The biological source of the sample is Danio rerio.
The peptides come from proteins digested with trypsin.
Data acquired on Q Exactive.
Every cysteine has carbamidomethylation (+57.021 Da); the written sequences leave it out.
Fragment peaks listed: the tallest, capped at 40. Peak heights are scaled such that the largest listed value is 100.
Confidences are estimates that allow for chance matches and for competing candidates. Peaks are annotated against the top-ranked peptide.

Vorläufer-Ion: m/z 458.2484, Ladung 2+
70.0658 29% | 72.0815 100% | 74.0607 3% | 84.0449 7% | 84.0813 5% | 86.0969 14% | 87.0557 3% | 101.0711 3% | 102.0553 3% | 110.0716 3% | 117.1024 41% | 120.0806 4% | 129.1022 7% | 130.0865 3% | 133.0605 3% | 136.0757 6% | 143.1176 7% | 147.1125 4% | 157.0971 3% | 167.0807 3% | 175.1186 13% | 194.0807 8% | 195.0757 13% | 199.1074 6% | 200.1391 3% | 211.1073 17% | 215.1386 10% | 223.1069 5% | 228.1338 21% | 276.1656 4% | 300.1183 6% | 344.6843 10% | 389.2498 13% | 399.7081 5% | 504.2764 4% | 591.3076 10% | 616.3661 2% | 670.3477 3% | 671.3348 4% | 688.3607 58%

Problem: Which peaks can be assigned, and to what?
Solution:
| m/z | ion |
|---|---|
| 72.08 | imm(V) |
| 688.36 | y6 |
| 70.07 | imm(P) |
| 228.13 | b2 |
| 211.11 | b2-17 |
| 86.10 | imm(L/I) |
| 389.25 | y3 |
| 175.12 | y1 |
| 591.31 | y5 |
| 344.68 | y6^2 |
| 215.14 | int. IT |
| 84.04 | imm(Q-17) |
| 300.12 | int. PSD |
| 399.71 | y7-18^2 |
| 504.28 | y4 |
| 276.17 | y2 |
| 671.33 | y6-17 |
| 670.35 | y6-18 |
| 101.07 | imm(Q) |
| 200.14 | a2 |
| 74.06 | imm(T) |

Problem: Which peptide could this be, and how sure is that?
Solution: VQPSDITR [0.99]